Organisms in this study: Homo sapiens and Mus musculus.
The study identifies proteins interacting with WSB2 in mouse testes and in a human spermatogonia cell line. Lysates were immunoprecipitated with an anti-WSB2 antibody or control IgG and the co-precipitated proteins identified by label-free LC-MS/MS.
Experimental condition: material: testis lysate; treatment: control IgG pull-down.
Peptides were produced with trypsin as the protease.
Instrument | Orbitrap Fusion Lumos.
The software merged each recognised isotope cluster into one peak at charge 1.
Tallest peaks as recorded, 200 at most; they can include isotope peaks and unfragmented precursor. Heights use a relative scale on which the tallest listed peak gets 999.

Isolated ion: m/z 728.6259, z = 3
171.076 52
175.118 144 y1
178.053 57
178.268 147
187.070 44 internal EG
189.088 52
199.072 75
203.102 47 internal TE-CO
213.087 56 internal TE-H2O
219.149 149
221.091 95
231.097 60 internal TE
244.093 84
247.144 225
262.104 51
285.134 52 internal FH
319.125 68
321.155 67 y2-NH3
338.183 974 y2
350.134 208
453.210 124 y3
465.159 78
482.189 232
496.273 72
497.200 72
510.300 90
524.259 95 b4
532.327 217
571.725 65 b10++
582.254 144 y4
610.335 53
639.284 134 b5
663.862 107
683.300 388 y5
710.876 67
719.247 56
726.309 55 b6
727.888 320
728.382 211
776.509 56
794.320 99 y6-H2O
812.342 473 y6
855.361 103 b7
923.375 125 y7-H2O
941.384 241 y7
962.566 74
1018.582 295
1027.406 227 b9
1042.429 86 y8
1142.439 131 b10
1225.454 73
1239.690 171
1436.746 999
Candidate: [Gln->pyro-Glu]-QKFHDSEGDDTEETEDYR 99%
Modified residues: cyclisation to pyroglutamate on the N-terminus
Molecular formula: C90H126N24O40
Calculated monoisotopic mass: 2182.8563 Da
Explained intensity: 47%
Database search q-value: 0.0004
Taxon: Mus musculus
Stretches of unproven order: Q1-H4, G8-D9